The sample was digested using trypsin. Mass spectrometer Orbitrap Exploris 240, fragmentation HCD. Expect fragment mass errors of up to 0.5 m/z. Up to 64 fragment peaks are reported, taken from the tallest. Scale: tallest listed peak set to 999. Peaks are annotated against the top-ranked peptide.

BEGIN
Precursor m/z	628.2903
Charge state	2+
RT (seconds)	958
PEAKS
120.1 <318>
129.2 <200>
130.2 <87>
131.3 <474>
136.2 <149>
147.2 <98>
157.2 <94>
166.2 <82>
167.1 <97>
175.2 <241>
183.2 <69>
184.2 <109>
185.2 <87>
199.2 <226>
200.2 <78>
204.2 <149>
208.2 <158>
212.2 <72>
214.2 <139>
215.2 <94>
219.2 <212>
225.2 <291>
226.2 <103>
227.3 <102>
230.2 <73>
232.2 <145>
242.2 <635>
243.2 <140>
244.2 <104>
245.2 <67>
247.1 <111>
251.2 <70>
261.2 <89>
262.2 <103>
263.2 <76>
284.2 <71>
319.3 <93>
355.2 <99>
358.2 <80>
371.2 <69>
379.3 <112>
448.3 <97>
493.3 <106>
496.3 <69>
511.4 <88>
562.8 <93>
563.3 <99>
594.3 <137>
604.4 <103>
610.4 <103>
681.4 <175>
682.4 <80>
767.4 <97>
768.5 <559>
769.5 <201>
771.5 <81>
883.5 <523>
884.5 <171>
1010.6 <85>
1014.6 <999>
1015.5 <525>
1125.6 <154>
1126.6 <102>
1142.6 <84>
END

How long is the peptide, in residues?
11 residues.

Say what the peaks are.
175.2: y1 +R, 232.2: y2 +G, 379.3: y3 +F, 493.3: y4 +N, 594.3: y5 +T, 681.4: y6 +S, 768.5: y7 +S, 883.5: y8 +D, 1014.6: y9 +M, 1142.6: y10 +Q, 242.2: b2 +IQ, 157.2: y1-H2O, 225.2: b2-NH3, 355.2: b3-H2O, 214.2: a2 or y2-H2O, 120.1: immonium F, 682.4: y6 iso1, 769.5: y7 iso1, 884.5: y8 iso1, 1015.5: y9 iso1

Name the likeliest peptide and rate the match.
IQMDSSTNFGR [0.99]

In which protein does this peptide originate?
Carboxylic ester hydrolase (Jhe, Q76LA5), residues 533 to 543.

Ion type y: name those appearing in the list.
y1, y2, y3, y4, y5, y6, y7, y8, y9 and y10.

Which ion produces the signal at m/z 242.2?
The ion b2 accounts for m/z 242.2: the first 2 residues (IQ), charge 1+.

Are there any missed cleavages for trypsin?
The peptide contains none.